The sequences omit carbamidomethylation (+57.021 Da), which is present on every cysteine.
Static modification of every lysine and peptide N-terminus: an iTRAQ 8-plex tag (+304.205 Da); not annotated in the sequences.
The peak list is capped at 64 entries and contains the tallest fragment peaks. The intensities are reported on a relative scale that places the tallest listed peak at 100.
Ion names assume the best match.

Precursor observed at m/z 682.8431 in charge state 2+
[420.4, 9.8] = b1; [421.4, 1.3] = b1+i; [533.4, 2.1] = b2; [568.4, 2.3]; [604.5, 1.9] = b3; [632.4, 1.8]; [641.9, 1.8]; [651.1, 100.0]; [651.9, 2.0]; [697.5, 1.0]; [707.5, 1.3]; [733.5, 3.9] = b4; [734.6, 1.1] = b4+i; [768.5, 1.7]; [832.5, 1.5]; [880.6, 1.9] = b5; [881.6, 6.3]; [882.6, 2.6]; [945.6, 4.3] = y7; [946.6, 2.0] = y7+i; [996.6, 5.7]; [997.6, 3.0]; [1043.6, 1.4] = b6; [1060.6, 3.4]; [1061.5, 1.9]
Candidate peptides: {"DLAEFYM[+15.9949]R": "90%"}
Error: -2.4 ppm
Protein match: Trafficking protein particle complex subunit 10 (Trappc10, F1MAQ4)
Position in protein: 484-491

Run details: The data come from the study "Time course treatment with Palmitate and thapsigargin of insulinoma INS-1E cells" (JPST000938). The sample originates from Rattus rattus. Conditions of this sample: material: INS-1E insulinoma cells; strain: INS-1E. The peptides come from proteins digested with trypsin. Spectra were recorded on LTQ Orbitrap Velos using CID fragmentation. Fragment m/z values are accurate only to about 0.5.